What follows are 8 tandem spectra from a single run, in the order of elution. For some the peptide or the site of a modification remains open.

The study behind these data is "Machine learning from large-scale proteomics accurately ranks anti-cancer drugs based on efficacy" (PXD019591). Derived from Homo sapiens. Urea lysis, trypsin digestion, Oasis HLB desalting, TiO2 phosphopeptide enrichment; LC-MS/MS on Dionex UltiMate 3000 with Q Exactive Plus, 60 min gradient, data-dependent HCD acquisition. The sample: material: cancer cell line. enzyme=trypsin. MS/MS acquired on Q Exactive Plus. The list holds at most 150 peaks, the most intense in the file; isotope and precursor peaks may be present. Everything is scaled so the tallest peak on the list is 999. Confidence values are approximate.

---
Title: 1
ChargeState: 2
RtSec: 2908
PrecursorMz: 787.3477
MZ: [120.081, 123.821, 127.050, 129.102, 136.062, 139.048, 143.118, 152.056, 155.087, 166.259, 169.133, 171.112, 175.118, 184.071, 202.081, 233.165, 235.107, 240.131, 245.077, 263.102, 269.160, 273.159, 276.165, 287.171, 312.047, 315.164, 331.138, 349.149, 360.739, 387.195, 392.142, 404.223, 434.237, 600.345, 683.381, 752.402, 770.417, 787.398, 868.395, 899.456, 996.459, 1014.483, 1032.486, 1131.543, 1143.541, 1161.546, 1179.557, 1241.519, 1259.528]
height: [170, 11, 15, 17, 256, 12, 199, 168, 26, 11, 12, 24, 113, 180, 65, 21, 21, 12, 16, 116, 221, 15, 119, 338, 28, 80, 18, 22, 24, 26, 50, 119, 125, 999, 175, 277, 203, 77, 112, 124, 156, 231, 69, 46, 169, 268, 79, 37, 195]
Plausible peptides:
1. GSGIFDEST(+79.97)PVQTR: 0.95
2. GSGIFDES(+79.97)TPVQTR: 0.05
Same sequence; the site is what is uncertain.
Backbone bonds with an ion: 7 of 13
Fragment ions for the leading candidate: 175.12 y(1) | 276.17 y(2) | 404.22 y(3) | 600.35 y(5) | 868.40 y(7) | 1259.53 y(10) | 202.08 b(3) | 315.16 b(4) | 387.20 y(3)-NH3 | 683.38 y(6)-H3PO4 | 770.42 y(7)-H3PO4 | 899.46 y(8)-H3PO4 | 1014.48 y(9)-H3PO4 | 1161.55 y(10)-H3PO4 | 1241.52 y(10)-H2O | 127.05 b(2)-H2O | 184.07 b(3)-H2O | 287.17 a(4) | 143.12 GI-CO internal | 171.11 GI internal | 235.11 FD-CO internal | 245.08 DE internal | 263.10 FD internal | 392.14 FDE internal | 120.08 imm(F)

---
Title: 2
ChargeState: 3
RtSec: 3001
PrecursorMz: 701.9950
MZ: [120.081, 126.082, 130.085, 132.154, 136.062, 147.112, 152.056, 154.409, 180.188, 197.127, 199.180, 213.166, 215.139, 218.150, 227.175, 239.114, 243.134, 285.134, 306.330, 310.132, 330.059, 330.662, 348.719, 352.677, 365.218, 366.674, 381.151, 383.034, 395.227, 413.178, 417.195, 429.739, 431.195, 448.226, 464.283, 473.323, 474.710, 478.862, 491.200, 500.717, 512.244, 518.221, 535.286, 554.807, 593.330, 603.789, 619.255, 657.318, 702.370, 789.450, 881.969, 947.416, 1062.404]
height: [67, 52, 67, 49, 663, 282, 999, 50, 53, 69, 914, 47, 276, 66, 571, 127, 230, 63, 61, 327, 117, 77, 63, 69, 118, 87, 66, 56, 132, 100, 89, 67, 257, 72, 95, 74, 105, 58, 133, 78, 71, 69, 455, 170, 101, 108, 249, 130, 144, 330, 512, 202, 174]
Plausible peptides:
1. THDHQLESSLS(+79.97)PVEVFAK: 0.95
Backbone bonds with an ion: 13 of 17
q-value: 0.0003
Fragment ions: 147.11 y(1) | 218.15 y(2) | 365.22 y(3) | 464.28 y(4) | 593.33 y(5) | 789.45 y(7) | 395.23 y(7)^2+ | 239.11 b(2) | 491.20 b(4) | 619.26 b(5) | 310.13 b(5)^2+ | 366.67 b(6)^2+ | 431.20 b(7)^2+ | 474.71 b(8)^2+ | 518.22 b(9)^2+ | 130.09 y(1)-NH3 | 429.74 y(8)-H3PO4^2+ | 381.15 DHQ internal | 417.20 LESS internal | 120.08 imm(F)

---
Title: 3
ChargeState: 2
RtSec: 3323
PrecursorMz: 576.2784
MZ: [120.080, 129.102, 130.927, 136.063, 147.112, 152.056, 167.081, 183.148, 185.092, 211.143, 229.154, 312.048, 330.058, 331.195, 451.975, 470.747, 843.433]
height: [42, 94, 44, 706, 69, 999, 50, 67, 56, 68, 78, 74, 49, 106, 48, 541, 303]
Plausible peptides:
1. IPS(+79.97)LGWSPSK: 0.45
2. IPSLGWS(+79.97)PSK: 0.40
Same sequence; the site is what is uncertain.
Fragment ions for the leading candidate: 147.11 y(1) | 331.20 y(3) | 211.14 b(2) | 129.10 y(1)-H2O | 843.43 y(8)-H3PO4 | 470.75 y(9)-H3PO4^2+ | 183.15 a(2)

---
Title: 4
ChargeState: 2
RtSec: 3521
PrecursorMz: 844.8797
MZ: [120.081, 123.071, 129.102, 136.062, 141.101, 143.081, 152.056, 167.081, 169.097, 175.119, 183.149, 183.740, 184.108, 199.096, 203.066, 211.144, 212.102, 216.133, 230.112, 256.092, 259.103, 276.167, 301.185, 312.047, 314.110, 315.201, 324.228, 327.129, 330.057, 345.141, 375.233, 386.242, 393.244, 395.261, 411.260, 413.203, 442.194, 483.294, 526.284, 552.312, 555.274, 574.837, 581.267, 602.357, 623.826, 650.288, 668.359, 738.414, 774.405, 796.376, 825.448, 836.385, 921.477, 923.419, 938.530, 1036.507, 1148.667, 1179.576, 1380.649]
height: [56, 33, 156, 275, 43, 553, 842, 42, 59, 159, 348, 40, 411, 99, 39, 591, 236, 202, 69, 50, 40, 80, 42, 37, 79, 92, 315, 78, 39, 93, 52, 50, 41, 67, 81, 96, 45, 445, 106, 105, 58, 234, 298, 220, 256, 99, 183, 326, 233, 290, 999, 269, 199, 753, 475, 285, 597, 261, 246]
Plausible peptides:
1. AASDPLLSSVS(+79.97)PAVS(+79.97)K: 0.65
2. AASDPLLSS(+79.97)VSPAVS(+79.97)K: 0.30
Same sequence; the site is what is uncertain.
Fragment ions for the leading candidate: 314.11 y(2) | 581.27 y(5) | 143.08 b(2) | 230.11 b(3) | 345.14 b(4) | 442.19 b(5) | 555.27 b(6) | 668.36 b(7) | 129.10 y(1)-H2O | 216.13 y(2)-H3PO4 | 315.20 y(3)-H3PO4 | 386.24 y(4)-H3PO4 | 483.29 y(5)-H3PO4 | 650.29 y(6)-H3PO4 | 836.39 y(8)-H3PO4 | 923.42 y(9)-H3PO4 | 1036.51 y(10)-H3PO4 | 623.83 y(12)-H3PO4^2+ | 212.10 b(3)-H2O | 327.13 b(4)-H2O | 324.23 PLL internal | 411.26 PLLS internal | 413.20 SDPL internal

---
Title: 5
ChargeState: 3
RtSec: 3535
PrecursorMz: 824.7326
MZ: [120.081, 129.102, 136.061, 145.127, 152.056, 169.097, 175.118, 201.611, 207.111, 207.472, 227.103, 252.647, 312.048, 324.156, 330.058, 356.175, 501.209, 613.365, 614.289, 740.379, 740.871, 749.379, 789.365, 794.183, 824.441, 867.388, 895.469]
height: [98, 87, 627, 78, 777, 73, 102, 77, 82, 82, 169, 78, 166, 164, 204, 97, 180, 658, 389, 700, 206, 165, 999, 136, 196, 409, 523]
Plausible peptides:
1. HEYALPLAPPEPEYAT(+79.97)PIVER: 0.70
2. HEYALPLAPPEPEY(+79.97)ATPIVER: 0.20
Same sequence; the site is what is uncertain.
Fragment ions for the leading candidate: 175.12 y(1) | 613.37 y(5) | 789.37 y(13)^2+ | 501.21 b(4) | 614.29 b(5) | 356.18 b(6)^2+ | 895.47 b(8) | 740.38 y(13)-H3PO4^2+ | 169.10 AP internal | 227.10 PE internal | 324.16 PPE internal

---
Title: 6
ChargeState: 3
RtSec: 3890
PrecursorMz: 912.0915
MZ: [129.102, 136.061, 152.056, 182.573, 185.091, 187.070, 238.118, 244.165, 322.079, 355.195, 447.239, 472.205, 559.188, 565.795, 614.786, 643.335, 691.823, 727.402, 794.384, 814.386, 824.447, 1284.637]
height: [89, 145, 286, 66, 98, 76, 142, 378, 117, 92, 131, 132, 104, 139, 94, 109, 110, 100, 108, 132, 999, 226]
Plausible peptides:
1. ADTTTPTPTAILAPGS(+79.97)PAS(+79.97)PPGSLEPK: 0.70
2. ADTTT(+79.97)PTPTAILAPGSPAS(+79.97)PPGSLEPK: 0.05
Same sequence; the site is what is uncertain.
Fragment ions for the leading candidate: 244.17 y(2) | 727.40 y(7) | 824.45 y(8) | 187.07 b(2) | 129.10 y(1)-H2O | 355.20 y(3)-H2O | 447.24 y(9)-H3PO4^2+ | 614.79 y(12)-H3PO4^2+ | 691.82 y(14)-H3PO4^2+ | 472.21 b(5)-H2O | 322.08 PGS(+79.97) internal

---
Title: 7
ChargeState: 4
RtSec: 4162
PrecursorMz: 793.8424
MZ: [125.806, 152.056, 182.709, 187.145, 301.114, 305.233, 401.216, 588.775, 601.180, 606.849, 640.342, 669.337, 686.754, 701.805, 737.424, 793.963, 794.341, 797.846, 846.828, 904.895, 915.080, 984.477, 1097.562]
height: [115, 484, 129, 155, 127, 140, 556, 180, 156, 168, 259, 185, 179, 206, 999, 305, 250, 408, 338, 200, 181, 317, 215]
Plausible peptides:
1. DSLLDGHFVLATLSDTDSHS(+79.97)QDLGS(+79.97)PER: 0.25
2. DSLLDGHFVLATLSDTDS(+79.97)HSQDLGS(+79.97)PER: 0.20
3. DSLLDGHFVLATLS(+79.97)DTDSHSQDLGS(+79.97)PER: 0.10
4. DSLLDGHFVLATLSDT(+79.97)DSHSQDLGS(+79.97)PER: 0.05
Same sequence; the site is what is uncertain.
Fragment ions for the leading candidate: 401.22 y(3) | 686.75 y(11)^2+ | 984.48 b(9) | 1097.56 b(10) | 640.34 y(6)-H3PO4 | 846.83 y(15)-H3PO4^2+

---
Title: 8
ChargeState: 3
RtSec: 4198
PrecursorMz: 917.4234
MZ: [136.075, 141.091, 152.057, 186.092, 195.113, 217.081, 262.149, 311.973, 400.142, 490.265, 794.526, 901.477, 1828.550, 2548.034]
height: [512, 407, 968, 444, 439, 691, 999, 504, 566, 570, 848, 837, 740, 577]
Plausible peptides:
1. SES(+79.97)GGLGVSMVEYVLSSSPADKLDSR: 0.25
2. SESGGLGVSMVEYVLSSS(+79.97)PADKLDSR: 0.10
3. SESGGLGVSMVEYVLS(+79.97)SSPADKLDSR: 0.05
4. SESGGLGVS(+79.97)MVEYVLSSSPADKLDSR: 0.05
Same sequence; the site is what is uncertain.
Fragment ions for the leading candidate: 262.15 y(2) | 490.27 y(4) | 901.48 y(8) | 217.08 b(2) | 400.14 b(5)-H3PO4 | 136.08 imm(Y)